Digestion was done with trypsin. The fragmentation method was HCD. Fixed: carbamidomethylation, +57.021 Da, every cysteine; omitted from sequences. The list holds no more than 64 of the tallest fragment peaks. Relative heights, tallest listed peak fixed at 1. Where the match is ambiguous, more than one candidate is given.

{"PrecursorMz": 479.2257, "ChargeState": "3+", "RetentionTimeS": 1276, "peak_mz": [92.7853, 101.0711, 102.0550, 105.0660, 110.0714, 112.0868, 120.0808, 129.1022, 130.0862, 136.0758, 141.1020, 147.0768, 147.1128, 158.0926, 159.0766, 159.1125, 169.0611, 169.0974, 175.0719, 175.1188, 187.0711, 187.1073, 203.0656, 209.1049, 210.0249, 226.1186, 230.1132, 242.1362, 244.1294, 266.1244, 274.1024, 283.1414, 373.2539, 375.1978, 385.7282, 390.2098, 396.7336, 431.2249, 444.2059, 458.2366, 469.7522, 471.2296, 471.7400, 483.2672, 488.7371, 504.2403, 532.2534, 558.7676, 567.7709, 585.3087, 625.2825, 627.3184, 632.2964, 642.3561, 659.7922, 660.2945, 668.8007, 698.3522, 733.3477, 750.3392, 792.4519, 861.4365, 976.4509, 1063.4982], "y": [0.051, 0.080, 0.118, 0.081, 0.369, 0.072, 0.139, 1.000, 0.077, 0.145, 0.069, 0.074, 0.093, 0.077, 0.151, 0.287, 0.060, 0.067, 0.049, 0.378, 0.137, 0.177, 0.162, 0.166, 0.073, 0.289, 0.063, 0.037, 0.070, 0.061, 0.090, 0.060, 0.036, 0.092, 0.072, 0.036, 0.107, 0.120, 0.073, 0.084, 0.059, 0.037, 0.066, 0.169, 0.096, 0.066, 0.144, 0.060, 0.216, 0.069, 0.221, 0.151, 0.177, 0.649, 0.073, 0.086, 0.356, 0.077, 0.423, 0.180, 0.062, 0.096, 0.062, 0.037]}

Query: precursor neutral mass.
By the relation M = (m/z − 1.00728) × 3, M is 1434.655 Da.

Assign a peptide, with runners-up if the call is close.
- VSDASDKTQQ(deam)AER [fairly high, 95%]

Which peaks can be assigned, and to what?
733.3477 y6 | 175.1188 y1 | 668.8007 y12 2+ | 159.1125 a2 | 625.2825 y11 2+ | 567.7709 y10 2+ | 187.1073 b2 | 632.2964 y5 | 532.2534 y9 2+ | 431.2249 y7 2+ | 102.0550 imm. E | 861.4365 y7 | 488.7371 y8 2+ | 375.1978 y3 | 274.1024 int. SDA | 660.2945 y12-H2O 2+ isotope | 101.0711 imm. Q | 158.0926 y1-NH3 | 659.7922 y12-H2O 2+ | 112.0868 imm. R-NH3 | 169.0974 b2-H2O | 504.2403 y4 | 558.7676 y10-H2O 2+ | 1063.4982 y9

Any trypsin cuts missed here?
Total missed: 1 (after K7).

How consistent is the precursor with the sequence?
The expected m/z is 479.2268, making the error -2.4 ppm.

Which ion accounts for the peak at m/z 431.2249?
m/z 431.2249 is y7 2+: the last 7 residues (KTQQAER), charge 2+.